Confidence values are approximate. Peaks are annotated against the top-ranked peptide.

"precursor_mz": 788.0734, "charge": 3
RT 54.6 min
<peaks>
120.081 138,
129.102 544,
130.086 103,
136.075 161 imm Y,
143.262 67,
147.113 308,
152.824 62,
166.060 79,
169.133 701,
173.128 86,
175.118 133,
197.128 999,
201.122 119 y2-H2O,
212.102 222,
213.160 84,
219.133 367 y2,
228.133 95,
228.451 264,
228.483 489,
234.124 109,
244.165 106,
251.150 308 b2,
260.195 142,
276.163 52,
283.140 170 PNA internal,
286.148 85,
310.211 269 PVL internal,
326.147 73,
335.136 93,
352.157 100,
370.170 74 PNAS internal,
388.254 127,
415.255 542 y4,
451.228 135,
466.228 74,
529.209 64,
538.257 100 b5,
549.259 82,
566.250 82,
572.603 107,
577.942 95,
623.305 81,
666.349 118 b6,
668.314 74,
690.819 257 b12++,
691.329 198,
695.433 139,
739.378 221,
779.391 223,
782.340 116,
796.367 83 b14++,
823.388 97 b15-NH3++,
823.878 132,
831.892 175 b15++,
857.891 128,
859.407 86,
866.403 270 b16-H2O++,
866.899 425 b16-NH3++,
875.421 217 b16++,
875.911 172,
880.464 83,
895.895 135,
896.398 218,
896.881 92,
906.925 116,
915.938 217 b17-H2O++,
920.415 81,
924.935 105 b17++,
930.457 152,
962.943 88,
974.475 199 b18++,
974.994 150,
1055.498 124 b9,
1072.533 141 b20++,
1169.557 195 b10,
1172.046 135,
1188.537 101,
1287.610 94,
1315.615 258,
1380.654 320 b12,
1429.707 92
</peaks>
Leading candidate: IHTGEKPYENPNPNASVVPVLS
How sure: high
Mods: none
Molecular formula: C105H164N28O34
Theoretical neutral mass: 2361.1965 Da
Precursor mass error: +0.8 ppm
Cleavages seen: 12 of 21
Protein: Zinc finger protein 627 (ZNF627, Q7L945)
Residues: 440-461
Protein's organism: Homo sapiens
Order not shown by the fragments: I1-H2, T3-E5, P7-E9, P11-N12, P13-N14, P19-V20, L21-S22

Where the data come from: Biological source: Homo sapiens. Conditions of this sample: strain: HEK-293T; material: nuclear extract; extract: mNeonGreen-Trap immunoprecipitation. Digest: trypsin. Instrument: Orbitrap Exploris 480; fragmentation: HCD.